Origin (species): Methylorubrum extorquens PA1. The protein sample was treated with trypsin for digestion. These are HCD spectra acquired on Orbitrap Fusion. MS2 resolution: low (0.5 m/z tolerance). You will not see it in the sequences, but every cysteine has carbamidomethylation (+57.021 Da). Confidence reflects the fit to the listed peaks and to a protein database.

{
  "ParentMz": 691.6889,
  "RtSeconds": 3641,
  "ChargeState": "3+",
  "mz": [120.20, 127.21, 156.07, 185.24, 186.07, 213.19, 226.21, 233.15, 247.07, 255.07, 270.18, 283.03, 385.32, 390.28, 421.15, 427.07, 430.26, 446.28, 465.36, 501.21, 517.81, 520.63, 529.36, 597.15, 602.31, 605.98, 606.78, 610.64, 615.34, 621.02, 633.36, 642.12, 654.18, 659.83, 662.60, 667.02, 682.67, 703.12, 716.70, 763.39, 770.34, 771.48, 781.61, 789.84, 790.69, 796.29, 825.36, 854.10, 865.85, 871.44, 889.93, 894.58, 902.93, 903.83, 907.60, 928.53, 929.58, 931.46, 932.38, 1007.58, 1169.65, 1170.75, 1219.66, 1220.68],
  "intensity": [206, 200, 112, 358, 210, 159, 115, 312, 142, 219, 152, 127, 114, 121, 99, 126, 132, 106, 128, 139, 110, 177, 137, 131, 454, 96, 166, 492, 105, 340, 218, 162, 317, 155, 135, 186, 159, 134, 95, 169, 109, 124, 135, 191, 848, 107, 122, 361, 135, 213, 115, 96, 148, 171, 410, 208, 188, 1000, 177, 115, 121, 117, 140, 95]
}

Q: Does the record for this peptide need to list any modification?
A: No, there is none to report.

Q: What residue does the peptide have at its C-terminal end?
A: Arginine, written R.

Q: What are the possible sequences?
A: VIGPGAFVIYQGTHGDAGASR
Confidence: almost certain, 99%
Competing matches: none

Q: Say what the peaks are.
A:
| m/z | ion |
|---|---|
| 120.20 | immonium F |
| 185.24 | a2 |
| 213.19 | b2 |
| 270.18 | b3 |
| 390.28 | y4 |
| 602.31 | b12++ or y18+++ |
| 610.64 | y12++ |
| 615.34 | y7-H2O or y19-H2O+++ |
| 621.02 | y19+++ |
| 633.36 | y7 |
| 667.02 | y13++ |
| 716.70 | y14++ |
| 770.34 | y8 |
| 789.84 | y15++ |
| 825.36 | y16++ |
| 854.10 | y17++ |
| 871.44 | y9 |
| 902.93 | y18++ |
| 928.53 | y10 |
| 1219.66 | y12 |
| 1220.68 | y12 M+1 |

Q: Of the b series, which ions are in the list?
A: b2 and b3.

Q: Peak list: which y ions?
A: y4, y7, y8, y9, y10, y12, y13, y14, y15, y16, y17, y18 and y19.

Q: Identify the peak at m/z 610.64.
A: At m/z 610.64 the ion is y12++, which denotes the last 12 residues (YQGTHGDAGASR), charge 2+.